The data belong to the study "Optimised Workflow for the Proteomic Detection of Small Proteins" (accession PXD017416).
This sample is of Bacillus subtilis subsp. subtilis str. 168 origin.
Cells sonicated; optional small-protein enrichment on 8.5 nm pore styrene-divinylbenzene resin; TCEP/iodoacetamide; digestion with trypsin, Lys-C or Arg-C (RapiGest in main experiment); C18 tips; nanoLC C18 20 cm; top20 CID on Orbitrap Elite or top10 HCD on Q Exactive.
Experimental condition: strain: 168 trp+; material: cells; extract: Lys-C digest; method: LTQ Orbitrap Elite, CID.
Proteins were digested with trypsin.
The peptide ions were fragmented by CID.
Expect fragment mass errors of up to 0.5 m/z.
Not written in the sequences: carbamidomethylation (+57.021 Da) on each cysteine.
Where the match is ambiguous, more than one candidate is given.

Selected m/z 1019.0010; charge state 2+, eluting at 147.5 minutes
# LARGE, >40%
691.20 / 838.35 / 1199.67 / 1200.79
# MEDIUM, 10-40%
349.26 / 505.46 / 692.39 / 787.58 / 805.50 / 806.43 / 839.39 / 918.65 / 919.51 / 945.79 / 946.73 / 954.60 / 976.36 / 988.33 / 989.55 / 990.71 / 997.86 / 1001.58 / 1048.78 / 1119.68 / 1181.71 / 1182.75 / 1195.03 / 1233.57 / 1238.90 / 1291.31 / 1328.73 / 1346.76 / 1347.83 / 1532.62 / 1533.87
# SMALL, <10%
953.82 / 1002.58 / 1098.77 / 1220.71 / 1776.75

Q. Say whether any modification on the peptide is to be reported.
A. Yes. Modification(s): carbamylation on the N-terminus.

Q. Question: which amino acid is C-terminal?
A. K = lysine.

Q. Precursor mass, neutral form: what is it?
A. Evaluating 2 × (m/z − 1.00728) gives 2035.987 Da.

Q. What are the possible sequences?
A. [Carbamyl]-SFAGVDAFPIALNTNDVDK (confidence 90%)

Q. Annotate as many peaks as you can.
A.
349.26	b3
505.46	b5
691.20	b7 or y6
805.50	y7
838.35	b8
839.39	b8 isotope
918.65	y8
989.55	y9
990.71	y9 isotope
1048.78	b10
1119.68	b11
1181.71	y11-H2O
1182.75	y11-H2O isotope
1199.67	y11
1328.73	b13-H2O or y12-H2O
1346.76	y12 or b13
1532.62	y14
1533.87	a15

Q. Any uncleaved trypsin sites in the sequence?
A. Zero.

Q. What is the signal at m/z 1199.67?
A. The ion observed at m/z 1199.67 is y11. It represents the last 11 residues (PIALNTNDVDK), charge 1+.

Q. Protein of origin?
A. Bifunctional malic/malolactic enzyme (ytsJ, O34962), residues 97 to 115.

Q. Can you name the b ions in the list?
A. b3, b5, b8, b10 and b11.